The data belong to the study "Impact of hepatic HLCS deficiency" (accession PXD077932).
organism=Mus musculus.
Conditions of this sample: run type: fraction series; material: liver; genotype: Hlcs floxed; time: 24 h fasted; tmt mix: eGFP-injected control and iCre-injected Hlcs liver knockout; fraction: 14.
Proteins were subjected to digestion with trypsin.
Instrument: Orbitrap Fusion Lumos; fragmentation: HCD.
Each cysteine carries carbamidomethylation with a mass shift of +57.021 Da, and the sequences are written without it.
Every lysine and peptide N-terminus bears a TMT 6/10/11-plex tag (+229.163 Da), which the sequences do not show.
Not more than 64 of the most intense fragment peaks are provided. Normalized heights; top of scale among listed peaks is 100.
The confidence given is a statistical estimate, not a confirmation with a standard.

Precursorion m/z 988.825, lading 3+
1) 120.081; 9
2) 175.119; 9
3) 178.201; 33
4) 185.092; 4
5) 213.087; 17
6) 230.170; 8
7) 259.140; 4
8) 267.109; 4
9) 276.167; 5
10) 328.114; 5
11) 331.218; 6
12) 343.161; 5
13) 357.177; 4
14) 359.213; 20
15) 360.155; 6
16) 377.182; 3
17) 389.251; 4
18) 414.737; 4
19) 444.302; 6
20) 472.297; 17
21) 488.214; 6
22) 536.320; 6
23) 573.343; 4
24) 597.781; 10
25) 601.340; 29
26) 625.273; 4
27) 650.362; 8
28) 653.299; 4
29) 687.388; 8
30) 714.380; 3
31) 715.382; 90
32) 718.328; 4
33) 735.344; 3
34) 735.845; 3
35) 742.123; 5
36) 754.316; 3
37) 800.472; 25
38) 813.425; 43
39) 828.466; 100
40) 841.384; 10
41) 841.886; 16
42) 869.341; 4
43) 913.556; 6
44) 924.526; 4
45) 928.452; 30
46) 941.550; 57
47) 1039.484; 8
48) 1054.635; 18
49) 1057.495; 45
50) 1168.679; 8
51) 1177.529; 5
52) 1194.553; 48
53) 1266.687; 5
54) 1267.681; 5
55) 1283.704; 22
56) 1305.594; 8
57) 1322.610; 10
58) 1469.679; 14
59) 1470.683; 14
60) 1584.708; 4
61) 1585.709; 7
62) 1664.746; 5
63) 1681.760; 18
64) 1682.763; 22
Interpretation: EIENLILNDPDFQHEDYNFLTR
Confidence: 0.99
Elemental formula: C130[13C]4H199N32[15N]O43
Share of listed intensity explained: 94%
Backbone bonds with an ion: 21 of 21
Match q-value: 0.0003
Order taken from the database: none
Peak labels: [(120.081, "imm. F"), (175.119, "y1"), (185.092, "int DP-CO"), (213.087, "int DP"), (230.170, "tag ion"), (259.140, "y2-NH3"), (267.109, "int HE"), (276.167, "y2"), (328.114, "int DPD"), (331.218, "a1"), (343.161, "int LND"), (357.177, "int IEN"), (359.213, "b1"), (360.155, "int PDF"), (389.251, "y3"), (444.302, "a2"), (472.297, "b2"), (488.214, "int PDFQ"), (536.320, "y4"), (573.343, "a3"), (597.781, "y9 2+"), (601.340, "b3"), (625.273, "int PDFQH"), (650.362, "y5"), (653.299, "y10-NH3 2+"), (687.388, "a4"), (715.382, "b4"), (735.344, "y11 2+"), (735.845, "y11 2+ M+1"), (754.316, "int PDFQHE"), (800.472, "a5"), (813.425, "y6"), (828.466, "b5"), (841.384, "y13 2+"), (841.886, "y13 2+ M+1"), (913.556, "a6"), (924.526, "b6-NH3"), (928.452, "y7"), (941.550, "b6"), (1039.484, "y8-H2O"), (1054.635, "b7"), (1057.495, "y8"), (1168.679, "b8"), (1177.529, "y9-NH3"), (1194.553, "y9"), (1266.687, "b9-NH3"), (1267.681, "b9-NH3 M+1"), (1283.704, "b9"), (1305.594, "y10-NH3"), (1322.610, "y10"), (1469.679, "y11"), (1470.683, "y11 M+1"), (1584.708, "y12"), (1585.709, "y12 M+1"), (1664.746, "y13-NH3"), (1681.760, "y13"), (1682.763, "y13 M+1")]